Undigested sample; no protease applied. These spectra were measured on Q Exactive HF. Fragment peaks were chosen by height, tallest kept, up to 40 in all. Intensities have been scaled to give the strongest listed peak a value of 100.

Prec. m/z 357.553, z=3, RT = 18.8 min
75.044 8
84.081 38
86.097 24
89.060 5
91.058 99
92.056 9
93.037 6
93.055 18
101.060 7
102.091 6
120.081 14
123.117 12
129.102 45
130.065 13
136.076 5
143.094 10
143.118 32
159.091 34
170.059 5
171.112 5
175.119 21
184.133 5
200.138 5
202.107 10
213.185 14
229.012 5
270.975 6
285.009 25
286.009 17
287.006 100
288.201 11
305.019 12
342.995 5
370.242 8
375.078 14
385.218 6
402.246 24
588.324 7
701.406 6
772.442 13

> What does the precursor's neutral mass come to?
1069.637 Da = 3 × (m/z − 1.00728).

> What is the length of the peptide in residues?
9 residues in total.

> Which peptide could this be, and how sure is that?
AVKALWNLR (firm)

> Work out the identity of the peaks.
84.081 imm. K-NH3; 86.097 imm. L/I; 143.118 a2; 159.091 imm. W; 171.112 b2; 175.119 y1; 288.201 y2; 370.242 b4; 385.218 y3-NH3; 402.246 y3; 588.324 y4; 701.406 y5; 772.442 y6

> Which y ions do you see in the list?
y1, y2, y3, y4, y5 and y6.